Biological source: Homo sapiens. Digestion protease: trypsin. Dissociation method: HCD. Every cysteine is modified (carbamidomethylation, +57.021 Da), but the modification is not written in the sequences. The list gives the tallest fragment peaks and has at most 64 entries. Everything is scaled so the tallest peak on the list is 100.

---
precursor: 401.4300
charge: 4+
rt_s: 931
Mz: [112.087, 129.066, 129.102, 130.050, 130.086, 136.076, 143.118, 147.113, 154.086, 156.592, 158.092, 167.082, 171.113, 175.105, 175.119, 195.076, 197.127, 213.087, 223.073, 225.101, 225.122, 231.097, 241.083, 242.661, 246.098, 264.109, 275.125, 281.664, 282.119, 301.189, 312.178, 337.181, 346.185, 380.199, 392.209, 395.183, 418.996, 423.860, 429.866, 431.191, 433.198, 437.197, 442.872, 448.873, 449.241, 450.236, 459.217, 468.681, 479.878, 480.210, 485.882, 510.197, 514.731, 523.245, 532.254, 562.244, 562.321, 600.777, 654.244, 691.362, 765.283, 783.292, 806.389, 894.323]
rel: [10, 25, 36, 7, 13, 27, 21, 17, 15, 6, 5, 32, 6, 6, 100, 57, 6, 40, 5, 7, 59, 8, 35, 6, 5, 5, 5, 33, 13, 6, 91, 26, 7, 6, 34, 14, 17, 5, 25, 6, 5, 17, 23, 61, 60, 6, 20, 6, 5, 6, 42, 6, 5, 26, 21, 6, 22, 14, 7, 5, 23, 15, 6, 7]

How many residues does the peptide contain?
Length: 13 residues.

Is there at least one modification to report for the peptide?
No modifications to list.

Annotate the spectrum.
- 175.119: y1 +R
- 312.178: y2 +H
- 156.592: y2^2
- 449.241: y3 +H
- 225.122: y3^2
- 562.321: y4 +L
- 281.664: y4^2
- 691.362: y5 +E
- 346.185: y5^2
- 806.389: y6 +D
- 532.254: y8^2 +EQ
- 600.777: y9^2 +H
- 429.866: y10^3 +S
- 448.873: y11^3 +G
- 158.092: y1-NH3
- 337.181: y5-H2O^2
- 395.183: y6-NH3^2
- 459.217: y7-NH3^2
- 523.245: y8-H2O^2
- 241.083: b2-H2O
- 894.323: b8-H2O
- 231.097: a2
- 264.109: internal GSH-H2O
- 275.125: internal HH
- 282.119: internal GSH
- 510.197: internal HEQD
- 112.087: imm R-NH3

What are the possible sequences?
EEGSHEQDELHHR
Conf.: 99%

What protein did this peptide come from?
S-adenosyl-L-methionine-dependent tRNA 4-demethylwyosine synthase TYW1 (TYW1, Q9NV66), residues 272 to 284.

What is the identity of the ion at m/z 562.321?
Identity of m/z 562.321: y4 - the last 4 residues (LHHR), charge 1+.

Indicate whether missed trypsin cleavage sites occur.
There are none.